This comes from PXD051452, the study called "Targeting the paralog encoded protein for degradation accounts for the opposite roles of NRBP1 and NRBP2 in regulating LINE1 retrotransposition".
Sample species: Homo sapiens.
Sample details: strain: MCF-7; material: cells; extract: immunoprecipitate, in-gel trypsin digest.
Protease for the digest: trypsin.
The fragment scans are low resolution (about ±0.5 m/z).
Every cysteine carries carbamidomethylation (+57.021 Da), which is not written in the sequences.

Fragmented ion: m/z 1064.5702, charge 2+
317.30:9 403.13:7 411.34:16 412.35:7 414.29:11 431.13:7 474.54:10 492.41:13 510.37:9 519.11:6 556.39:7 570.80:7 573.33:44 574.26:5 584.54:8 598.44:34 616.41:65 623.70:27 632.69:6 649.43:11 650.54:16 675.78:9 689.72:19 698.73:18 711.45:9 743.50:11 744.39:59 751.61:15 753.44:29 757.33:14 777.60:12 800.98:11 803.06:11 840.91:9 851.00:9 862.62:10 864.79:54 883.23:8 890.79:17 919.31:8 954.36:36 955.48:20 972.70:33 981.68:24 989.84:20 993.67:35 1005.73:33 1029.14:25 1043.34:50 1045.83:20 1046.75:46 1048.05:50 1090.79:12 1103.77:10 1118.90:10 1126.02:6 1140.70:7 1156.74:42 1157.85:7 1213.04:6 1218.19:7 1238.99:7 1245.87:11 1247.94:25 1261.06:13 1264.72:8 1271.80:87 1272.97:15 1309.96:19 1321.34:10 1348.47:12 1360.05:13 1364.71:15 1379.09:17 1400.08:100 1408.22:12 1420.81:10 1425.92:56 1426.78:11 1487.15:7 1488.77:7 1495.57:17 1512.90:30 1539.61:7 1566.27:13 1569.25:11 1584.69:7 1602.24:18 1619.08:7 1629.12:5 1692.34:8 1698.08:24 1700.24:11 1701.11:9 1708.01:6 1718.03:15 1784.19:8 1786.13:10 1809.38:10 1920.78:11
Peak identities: y3 411.34, y4 510.37, y6 751.61, y7 864.79, y8 993.67, y9 1156.74, y10 1271.80, y11 1400.08, y12 1512.90, y12²⁺ 757.33, y14 1698.08, b5 616.41, b8 972.70, b10 1264.72, b11²⁺ 689.72, b13 1619.08, b14 1718.03, y4-H2O 492.41, b3-NH3 414.29, b5-H2O 598.44, b6-H2O 711.45, b12-NH3 1488.77, y9 M+1 1157.85, y10 M+1 1272.97
Peptide call: (+26)-QYINAIKDYELQLVTYK (prob. 45%) or other (prob. 55%)
Precursor neutral mass: 2127.126 Da